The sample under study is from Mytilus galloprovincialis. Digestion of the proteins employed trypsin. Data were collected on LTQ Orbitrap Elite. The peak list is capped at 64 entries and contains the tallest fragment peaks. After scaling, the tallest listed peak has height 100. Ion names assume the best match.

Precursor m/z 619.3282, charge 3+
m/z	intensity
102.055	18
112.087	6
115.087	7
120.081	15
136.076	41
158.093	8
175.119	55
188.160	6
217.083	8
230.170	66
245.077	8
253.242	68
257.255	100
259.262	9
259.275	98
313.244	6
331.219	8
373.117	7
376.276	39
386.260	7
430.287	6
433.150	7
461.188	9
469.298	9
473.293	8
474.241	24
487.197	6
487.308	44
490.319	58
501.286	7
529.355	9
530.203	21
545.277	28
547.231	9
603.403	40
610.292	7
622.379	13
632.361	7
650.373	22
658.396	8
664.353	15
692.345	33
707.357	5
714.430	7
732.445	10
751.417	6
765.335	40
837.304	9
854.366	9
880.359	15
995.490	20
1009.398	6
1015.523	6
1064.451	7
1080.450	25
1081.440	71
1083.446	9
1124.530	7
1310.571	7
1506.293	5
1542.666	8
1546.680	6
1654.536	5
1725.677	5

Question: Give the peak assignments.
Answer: 376.28 -> y1; 490.32 -> y2; 603.40 -> y3; 732.45 -> y4; 487.31 -> b2; 650.37 -> b3; 751.42 -> b4; 995.49 -> b6; 1124.53 -> b7; 473.29 -> y2-NH3; 714.43 -> y4-H2O; 469.30 -> b2-H2O; 632.36 -> b3-H2O; 102.06 -> a1; 622.38 -> a3; 136.08 -> imm. Y; 230.17 -> tag ion

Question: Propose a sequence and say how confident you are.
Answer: EK[+229.1629]YTEDEELNK[+229.1629]
Reliability: 99%

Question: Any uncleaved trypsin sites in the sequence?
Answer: 1 found, after K2.